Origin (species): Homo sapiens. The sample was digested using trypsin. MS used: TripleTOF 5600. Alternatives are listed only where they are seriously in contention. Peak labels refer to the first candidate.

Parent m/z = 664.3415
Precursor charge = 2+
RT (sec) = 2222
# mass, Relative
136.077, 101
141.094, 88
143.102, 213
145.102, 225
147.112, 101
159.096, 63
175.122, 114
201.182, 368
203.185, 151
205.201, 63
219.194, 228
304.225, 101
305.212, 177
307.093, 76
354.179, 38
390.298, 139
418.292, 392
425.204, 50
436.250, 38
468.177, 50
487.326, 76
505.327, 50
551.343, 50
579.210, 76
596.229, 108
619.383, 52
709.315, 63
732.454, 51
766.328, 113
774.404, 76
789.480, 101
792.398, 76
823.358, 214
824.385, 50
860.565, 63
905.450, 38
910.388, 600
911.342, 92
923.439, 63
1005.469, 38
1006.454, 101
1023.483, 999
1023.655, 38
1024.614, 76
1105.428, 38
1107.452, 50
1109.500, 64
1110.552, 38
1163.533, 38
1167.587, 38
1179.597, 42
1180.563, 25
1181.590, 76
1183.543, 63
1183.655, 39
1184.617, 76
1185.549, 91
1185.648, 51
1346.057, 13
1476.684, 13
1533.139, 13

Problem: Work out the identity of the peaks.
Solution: 175.122 (y_1) | 468.177 (y_4) | 596.229 (y_6) | 709.315 (y_7) | 766.328 (y_8) | 823.358 (y_9) | 910.388 (y_10) | 418.292 (b_1) | 505.327 (b_2) | 619.383 (b_4) | 732.454 (b_5) | 789.480 (b_6) | 307.093 (y_2-NH3) | 579.210 (y_6-NH3) | 487.326 (b_2-H2O) | 390.298 (a_1) | 305.212 (cleaved tag)

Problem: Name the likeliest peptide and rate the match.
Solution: [+304.2054]-LSGGLGAGSC[+45.9877]R
Confidence: 99%
Could also be: none close

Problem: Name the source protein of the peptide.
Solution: Keratin, type I cytoskeletal 17 (KRT17, Q04695), residues 31 to 41.

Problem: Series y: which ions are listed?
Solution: y1, y4, y6, y7, y8, y9 and y10.